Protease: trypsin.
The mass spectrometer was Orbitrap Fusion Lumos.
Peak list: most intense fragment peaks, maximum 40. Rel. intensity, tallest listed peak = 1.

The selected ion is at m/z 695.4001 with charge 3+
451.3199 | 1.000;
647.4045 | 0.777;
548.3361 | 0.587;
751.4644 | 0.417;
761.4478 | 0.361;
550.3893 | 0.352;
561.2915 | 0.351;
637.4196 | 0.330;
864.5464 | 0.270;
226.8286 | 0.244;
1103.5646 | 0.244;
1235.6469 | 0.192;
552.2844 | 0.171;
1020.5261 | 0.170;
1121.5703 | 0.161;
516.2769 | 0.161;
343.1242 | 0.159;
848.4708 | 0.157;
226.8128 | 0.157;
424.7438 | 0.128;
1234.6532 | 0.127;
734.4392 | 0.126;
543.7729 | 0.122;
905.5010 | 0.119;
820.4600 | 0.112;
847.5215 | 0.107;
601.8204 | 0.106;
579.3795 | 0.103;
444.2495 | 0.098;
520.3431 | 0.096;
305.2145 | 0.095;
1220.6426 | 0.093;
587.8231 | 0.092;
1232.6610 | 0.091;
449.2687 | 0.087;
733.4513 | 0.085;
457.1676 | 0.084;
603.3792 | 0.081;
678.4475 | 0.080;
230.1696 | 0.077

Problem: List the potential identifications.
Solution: (+304.21)-SGVVNSGDTVLNSVK(+304.21)
ID confidence: 0.99

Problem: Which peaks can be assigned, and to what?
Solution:
451.3199  y1
550.3893  y2
637.4196  y3
751.4644  y4
864.5464  y5
449.2687  b2
548.3361  b3
647.4045  b4
761.4478  b5
905.5010  b7
1020.5261  b8
1121.5703  b9
1220.6426  b10
733.4513  y4-H2O
734.4392  y4-NH3
847.5215  y5-NH3
1103.5646  b9-H2O
520.3431  a3
305.2145  cleaved tag